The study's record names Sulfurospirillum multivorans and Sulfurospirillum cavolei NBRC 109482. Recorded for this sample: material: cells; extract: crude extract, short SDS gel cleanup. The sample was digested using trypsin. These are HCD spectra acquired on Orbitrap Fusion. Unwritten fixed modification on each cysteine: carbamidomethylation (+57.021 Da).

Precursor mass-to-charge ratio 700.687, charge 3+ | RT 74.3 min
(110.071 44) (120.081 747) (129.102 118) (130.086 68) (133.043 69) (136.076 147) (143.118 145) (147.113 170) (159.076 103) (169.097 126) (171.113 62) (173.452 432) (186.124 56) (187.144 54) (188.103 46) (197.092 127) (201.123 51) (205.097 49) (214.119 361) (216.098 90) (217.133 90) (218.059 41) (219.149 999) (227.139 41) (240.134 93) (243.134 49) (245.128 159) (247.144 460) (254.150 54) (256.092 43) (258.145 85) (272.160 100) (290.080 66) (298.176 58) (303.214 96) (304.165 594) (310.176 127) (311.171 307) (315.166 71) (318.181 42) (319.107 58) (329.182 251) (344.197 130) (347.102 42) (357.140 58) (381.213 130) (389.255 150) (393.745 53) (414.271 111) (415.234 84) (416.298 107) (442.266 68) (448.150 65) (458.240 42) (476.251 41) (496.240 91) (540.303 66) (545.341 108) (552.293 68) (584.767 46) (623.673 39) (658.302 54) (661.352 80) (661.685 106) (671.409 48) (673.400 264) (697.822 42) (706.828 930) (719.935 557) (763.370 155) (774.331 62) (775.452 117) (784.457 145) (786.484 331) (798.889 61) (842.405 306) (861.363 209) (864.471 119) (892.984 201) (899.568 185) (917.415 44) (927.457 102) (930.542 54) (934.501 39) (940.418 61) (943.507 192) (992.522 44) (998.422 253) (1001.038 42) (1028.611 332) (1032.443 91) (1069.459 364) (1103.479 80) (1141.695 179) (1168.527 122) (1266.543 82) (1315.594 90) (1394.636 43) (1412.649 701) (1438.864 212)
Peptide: VFGISALPFVAHSYDDAYK (prob. 99%)
Modified residues: none | Matched intensity: 57% | Bond coverage: 16 of 18 | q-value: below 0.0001 | Organism: Sulfurospirillum multivorans | Observed mass: 2099.039 Da | Order not shown by the fragments: V1-F2, Y14-D15
Fragment ions: 147.113 y1 +K, 310.176 y2 +Y, 381.213 y3 +A, 496.240 y4 +D, 774.331 y6 +YD, 861.363 y7 +S, 998.422 y8 +H, 1069.459 y9 +A, 1168.527 y10 +V, 584.767 y10 2+, 1315.594 y11 +F, 658.302 y11 2+, 1412.649 y12 +P, 706.828 y12 2+, 763.370 y13 2+ +L, 798.889 y14 2+ +A, 842.405 y15 2+ +S, 927.457 y17 2+ +GI, 247.144 b2 +VF, 304.165 b3 +G, 129.102 y1-H2O, 130.086 y1-NH3, 1394.636 y12-H2O, 697.822 y12-H2O 2+, 219.149 a2, 143.118 int. GI-CO, 159.076 int. SA, 171.113 int. GI, 201.123 int. IS, 205.097 int. FG, 217.133 int. PF-CO, 240.134 int. GIS-H2O, 245.128 int. PF, 254.150 int. ISA-H2O, 258.145 int. GIS, 272.160 int. ISA, 318.181 int. FGI, 329.182 int. GISA, 344.197 int. PFV, 415.234 int. PFVA, 552.293 int. PFVAH, 110.071 immonium H, 120.081 immonium F, 136.076 immonium Y
Probably mixed in: VNTGCEPSLIEIIQEIRK, 3+, precursor 700.38. Ions: 214.119 b2, 303.214 y2, 315.166 b3, 416.298 y3, 545.341 y4, 673.400 y5, 786.484 y6, 899.568 y7, 1028.611 y8, 1141.695 y9, 1438.864 y12